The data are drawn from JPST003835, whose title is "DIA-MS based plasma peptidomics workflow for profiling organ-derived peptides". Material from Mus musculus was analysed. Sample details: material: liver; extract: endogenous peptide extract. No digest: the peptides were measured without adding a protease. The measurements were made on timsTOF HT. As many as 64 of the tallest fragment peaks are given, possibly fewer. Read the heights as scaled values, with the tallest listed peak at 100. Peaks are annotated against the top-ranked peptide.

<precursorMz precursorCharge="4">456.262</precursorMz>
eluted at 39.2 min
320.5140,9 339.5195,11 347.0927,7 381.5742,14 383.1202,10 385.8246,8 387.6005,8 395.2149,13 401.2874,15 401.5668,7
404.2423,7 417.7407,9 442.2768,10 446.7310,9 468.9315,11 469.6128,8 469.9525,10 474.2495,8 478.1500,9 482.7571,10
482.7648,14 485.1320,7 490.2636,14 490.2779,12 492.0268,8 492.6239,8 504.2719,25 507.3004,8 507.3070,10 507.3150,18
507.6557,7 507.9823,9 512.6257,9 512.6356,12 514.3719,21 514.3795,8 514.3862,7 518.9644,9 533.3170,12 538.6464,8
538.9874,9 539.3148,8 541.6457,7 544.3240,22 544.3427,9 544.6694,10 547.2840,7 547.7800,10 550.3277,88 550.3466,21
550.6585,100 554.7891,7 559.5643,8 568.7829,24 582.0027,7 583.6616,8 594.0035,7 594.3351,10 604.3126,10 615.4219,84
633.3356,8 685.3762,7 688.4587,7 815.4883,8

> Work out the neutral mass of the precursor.
1821.019 Da = 4 × (m/z − 1.00728).

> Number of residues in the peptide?
15 residues long.

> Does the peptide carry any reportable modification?
Yes. Present: acetylation on the N-terminus.

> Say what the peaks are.
* 401.2874 = y3+
* 514.3719 = y4+
* 615.4219 = y5+
* 815.4883 = y7+
* 507.3070 = y13+++
* 550.3277 = y14+++
* 504.2719 = b8++
* 568.7829 = b9++
* 604.3126 = b10++
* 442.2768 = internal ATLR
* 550.6585 = y14+++ 13C

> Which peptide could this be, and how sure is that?
(ac)-MEALRRAHEATLRLL
Confidence: almost certain, 99%

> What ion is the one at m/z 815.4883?
That peak, m/z 815.4883, is y7+: the last 7 residues (EATLRLL), charge 1+.

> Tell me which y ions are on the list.
y3, y4, y5, y7, y13 and y14.

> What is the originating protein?
Uncharacterized protein C15orf61 homolog (Q0VG49), residues 1 to 15.